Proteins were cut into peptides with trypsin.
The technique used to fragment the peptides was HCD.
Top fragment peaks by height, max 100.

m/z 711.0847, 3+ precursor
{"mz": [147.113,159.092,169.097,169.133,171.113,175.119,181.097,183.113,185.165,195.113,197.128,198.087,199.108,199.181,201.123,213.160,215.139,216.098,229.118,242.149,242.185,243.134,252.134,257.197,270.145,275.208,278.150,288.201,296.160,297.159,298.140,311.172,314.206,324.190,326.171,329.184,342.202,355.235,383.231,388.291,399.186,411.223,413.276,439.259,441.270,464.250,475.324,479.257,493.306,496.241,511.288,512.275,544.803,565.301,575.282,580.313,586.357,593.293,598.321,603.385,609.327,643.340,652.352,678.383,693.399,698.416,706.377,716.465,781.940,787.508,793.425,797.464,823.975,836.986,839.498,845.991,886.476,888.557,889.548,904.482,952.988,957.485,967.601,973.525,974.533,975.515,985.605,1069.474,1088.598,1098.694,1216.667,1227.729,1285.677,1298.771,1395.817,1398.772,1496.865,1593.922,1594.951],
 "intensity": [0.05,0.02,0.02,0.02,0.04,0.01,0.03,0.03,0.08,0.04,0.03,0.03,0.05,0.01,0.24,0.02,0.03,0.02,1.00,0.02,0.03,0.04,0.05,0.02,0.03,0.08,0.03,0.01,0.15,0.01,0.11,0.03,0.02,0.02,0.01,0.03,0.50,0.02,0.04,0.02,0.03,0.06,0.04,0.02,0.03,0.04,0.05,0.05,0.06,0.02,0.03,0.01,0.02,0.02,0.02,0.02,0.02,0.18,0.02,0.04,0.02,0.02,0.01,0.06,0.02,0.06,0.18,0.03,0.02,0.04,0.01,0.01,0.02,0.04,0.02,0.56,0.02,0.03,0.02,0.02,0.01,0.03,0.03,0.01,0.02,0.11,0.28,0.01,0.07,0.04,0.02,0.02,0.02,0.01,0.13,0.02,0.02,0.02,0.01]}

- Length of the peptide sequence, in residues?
  Length: 20 residues.

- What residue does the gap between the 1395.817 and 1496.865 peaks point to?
  Subtraction gives 101.048, which matches the residue mass of threonine (T) (101.048).

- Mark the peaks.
  147.11 = y1 | 275.21 = y2 | 388.29 = y3 | 475.32 = y4 | 603.39 = y5 | 716.47 = y6 | 787.51 = y7 | 888.56 = y8 | 985.61 = y9 | 493.31 = y9 2+ | 1098.69 = y10 | 1227.73 = y11 | 1298.77 = y12 | 1395.82 = y13 | 698.42 = y13 2+ | 1496.87 = y14 | 1593.92 = y15 | 797.46 = y15 2+ | 845.99 = y16 2+ | 229.12 = b2 | 342.20 = b3 | 441.27 = b4 | 257.20 = y2-H2O | 586.36 = y5-NH3 | 967.60 = y9-H2O | 836.99 = y16-H2O 2+ | 324.19 = b3-H2O | 201.12 = a2 | 314.21 = a3 | 413.28 = a4 | 169.10 = int(PA) | 169.13 = int(VP-CO) | 171.11 = int(PT-CO) | 181.10 = int(PT-H2O) | 185.17 = int(LV-CO) | 195.11 = int(PP) | 197.13 = int(VP) | 198.09 = int(QS-H2O) | 199.11 = int(PT) | 213.16 = int(LV) | 215.14 = int(EL-CO) | 216.10 = int(QS) | 242.15 = int(IQ) | 242.19 = int(LK) | 243.13 = int(EL) | 252.13 = int(TPA-H2O) | 270.15 = int(TPA) | 278.15 = int(PPT-H2O) | 296.16 = int(PPT) | 298.14 = int(PAE) | 311.17 = int(IQS-H2O) | 329.18 = int(IQS) | 383.23 = int(IPTA) | 399.19 = int(TPAE) | 411.22 = int(PAEI) | 464.25 = int(PPTPA) | 496.24 = int(PTPAE) | 511.29 = int(PTAIQ) | 593.29 = int(PPTPAE) | 598.32 = int(PTAIQS) | 609.33 = int(PTPAEI)

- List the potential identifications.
  VELVPPTPAEIPTAIQSLKK
Assignment confidence: firm
Other possibilities: n/a